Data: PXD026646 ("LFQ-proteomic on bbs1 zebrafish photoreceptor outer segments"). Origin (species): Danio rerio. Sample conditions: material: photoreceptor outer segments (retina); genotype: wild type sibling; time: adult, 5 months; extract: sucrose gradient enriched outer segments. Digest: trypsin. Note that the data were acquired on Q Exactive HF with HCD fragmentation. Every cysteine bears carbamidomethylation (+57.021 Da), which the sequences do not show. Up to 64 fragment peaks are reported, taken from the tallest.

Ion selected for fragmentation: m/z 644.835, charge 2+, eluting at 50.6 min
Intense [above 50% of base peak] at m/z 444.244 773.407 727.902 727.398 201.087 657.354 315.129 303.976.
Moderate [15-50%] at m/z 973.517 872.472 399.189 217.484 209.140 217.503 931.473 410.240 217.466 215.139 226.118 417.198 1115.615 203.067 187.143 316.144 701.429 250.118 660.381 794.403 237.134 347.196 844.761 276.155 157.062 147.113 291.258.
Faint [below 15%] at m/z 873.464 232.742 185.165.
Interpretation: SDLTVSELPAEK (0.99)
Modified residues: none | Formula: C55H93N13O22 | Cleavages seen: 8 of 11 | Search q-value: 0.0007 | Protein match: Uncharacterized protein map1ab isoform X1 (map1ab, A0AC58IY35) | Position in protein: 812-823 | Organism: Danio rerio | Observed mass: 1287.655 Da
Assignments: 147.113 -> y1+; 276.155 -> y2+; 347.196 -> y3+; 444.244 -> y4+; 773.407 -> y7+; 872.472 -> y8+; 973.517 -> y9+; 203.067 -> b2+; 417.198 -> b4+; 399.189 -> b4-H2O+